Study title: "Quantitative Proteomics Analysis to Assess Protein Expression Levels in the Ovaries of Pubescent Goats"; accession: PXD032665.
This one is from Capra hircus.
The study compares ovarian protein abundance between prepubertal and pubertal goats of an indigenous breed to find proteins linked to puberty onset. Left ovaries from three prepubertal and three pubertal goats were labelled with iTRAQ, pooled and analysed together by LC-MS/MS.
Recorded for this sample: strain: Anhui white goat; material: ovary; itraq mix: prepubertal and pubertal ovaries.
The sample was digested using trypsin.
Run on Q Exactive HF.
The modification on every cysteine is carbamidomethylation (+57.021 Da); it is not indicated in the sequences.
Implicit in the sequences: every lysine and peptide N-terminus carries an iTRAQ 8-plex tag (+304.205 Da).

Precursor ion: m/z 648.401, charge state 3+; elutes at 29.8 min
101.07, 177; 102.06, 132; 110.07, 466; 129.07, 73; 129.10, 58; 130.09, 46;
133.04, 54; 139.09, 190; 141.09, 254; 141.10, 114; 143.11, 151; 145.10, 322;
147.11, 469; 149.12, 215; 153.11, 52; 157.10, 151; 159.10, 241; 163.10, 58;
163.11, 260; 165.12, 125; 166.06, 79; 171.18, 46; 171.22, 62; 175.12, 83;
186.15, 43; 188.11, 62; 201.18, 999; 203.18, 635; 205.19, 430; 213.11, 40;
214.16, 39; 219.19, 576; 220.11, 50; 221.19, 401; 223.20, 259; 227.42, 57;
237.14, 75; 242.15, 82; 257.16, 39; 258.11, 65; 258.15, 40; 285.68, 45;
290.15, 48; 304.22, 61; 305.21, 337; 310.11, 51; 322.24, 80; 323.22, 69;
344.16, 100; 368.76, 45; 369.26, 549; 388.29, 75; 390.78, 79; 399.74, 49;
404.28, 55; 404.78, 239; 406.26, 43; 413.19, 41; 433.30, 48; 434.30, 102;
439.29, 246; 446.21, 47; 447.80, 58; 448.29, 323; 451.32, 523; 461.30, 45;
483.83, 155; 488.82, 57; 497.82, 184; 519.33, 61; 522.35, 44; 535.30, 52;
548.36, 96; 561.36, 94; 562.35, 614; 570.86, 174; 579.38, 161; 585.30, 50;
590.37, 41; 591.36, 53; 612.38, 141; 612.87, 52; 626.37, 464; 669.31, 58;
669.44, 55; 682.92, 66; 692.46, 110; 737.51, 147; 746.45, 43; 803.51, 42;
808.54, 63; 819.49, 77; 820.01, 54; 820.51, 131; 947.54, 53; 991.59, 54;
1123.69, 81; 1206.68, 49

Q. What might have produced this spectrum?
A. KASVEQLQK (0.99)

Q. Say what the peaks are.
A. 451.32 = y1; 579.38 = y2; 692.46 = y3; 820.51 = y4; 1206.68 = y8; 737.51 = b1; 369.26 = b1++; 808.54 = b2; 404.78 = b2++; 448.29 = b3++; 497.82 = b4++; 1123.69 = b5; 562.35 = b5++; 626.37 = b6++; 682.92 = b7++; 434.30 = y1-NH3; 561.36 = y2-H2O; 439.29 = b3-H2O++; 488.82 = b4-H2O++; 101.07 = imm(Q); 102.06 = imm(E); 305.21 = tag ion

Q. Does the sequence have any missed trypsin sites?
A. No cut occurred after K1, so the count is 1.

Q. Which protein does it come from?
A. Peptide-N(4)-(N-acetyl-beta-glucosaminyl)asparagine amidase (NGLY1, A0A452GAK8), residues 95 to 103 (shared; other genes: 2).

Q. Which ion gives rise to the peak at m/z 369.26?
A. The peak at m/z 369.26 is b1++: the first residue (K), charge 2+.